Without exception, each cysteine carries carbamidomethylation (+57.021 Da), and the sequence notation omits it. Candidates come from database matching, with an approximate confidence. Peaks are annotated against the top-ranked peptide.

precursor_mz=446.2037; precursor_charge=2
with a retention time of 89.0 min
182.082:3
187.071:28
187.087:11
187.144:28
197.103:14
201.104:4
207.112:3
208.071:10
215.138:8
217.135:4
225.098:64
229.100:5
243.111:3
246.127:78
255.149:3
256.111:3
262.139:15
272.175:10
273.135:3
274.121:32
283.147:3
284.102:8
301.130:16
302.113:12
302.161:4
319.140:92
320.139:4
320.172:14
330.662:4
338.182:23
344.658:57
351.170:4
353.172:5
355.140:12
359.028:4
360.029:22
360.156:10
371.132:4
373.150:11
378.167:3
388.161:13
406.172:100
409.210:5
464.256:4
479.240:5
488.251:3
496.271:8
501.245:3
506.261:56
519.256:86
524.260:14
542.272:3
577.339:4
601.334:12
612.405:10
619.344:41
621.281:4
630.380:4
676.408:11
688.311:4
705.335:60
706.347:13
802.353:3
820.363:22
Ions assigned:
182.082,y1
319.140,y2
406.172,y3
519.256,y4
705.335,y5
353.172,y5^2+
820.363,y6
187.071,b2
373.150,b3
301.130,y2-H2O
388.161,y3-H2O
501.245,y4-H2O
802.353,y6-H2O
355.140,b3-H2O
320.172,LSH-H2O internal
338.182,LSH internal
524.260,WLSH internal
Call: ADWLSHY
Confidence: near certain
Competing matches: none
Matched intensity: 45% | Species: Homo sapiens | Observed mass: 890.393 Da | Residues the ladder does not order: none

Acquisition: Species sampled: Homo sapiens. Spectra were acquired by HCD fragmentation.